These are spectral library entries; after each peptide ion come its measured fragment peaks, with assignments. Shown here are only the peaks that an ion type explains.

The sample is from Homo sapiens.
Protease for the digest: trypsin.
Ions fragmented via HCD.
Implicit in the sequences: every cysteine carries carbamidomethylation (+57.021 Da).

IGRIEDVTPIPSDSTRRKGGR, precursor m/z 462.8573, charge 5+
171.1116	5	b2
175.1185	10	y1
183.1483	86	int(PI-CO)
199.1066	6	int(TP)
201.1227	5	int(VT)
211.1431	20	int(PI)
306.5155	19	y8^3+
342.6862	12	b6^2+
344.8583	15	y9^3+
406.2194	100	y11^3+
442.7435	9	b8^2+
443.9143	10	y12^3+
444.2473	10	y12^3+ isotope
450.7574	7	y8-NH3^2+
459.2704	21	y8^2+
476.2650	27	y13^3+
508.2718	8	y9-NH3^2+
509.9462	8	y14^3+
516.7839	10	y9^2+
551.7909	5	y10-NH3^2+
560.3007	7	y10^2+
569.3358	6	b5
599.8206	42	y11-H2O^2+
608.8261	85	y11^2+
684.3633	60	b6
783.4308	31	b7
884.4809	8	b8
Confidence in the match: almost certain

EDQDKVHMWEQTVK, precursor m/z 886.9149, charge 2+
129.1020	32	y1-H2O
130.0864	5	y1-NH3
147.1122	25	y1
212.1031	4	int(QT-H2O)
227.0653	13	b2-H2O
230.1134	17	int(QT)
244.0915	12	int(DQ)
244.1287	4	int(DK)
246.1806	19	y2
347.2274	20	y3
355.1227	19	b3-H2O
373.1334	5	b3
458.2646	5	y4-NH3
470.1520	15	b4-H2O
475.2840	17	y4
488.1587	13	b4
598.2454	5	b5-H2O
604.3279	18	y5
616.2569	11	b5
643.3438	27	y10^2+
697.3110	27	b6-H2O
713.8056	7	b11^2+
715.3219	32	b6
755.3199	22	b12-H2O^2+
790.4061	31	y6
804.8614	13	b13-H2O^2+
813.8705	7	b13^2+
834.3709	7	b7-H2O
852.3824	18	b7
877.9107	100	parent-H2O^2+
921.4534	31	y7
965.4135	11	b8-H2O
983.4274	18	b8
1058.5099	72	y8
1151.4791	5	b9-H2O
1157.5743	29	y9
1169.5081	5	b9
1285.6562	6	y10
1298.5554	15	b10
1426.5929	5	b11
1527.6642	5	b12
Confidence in the match: almost certain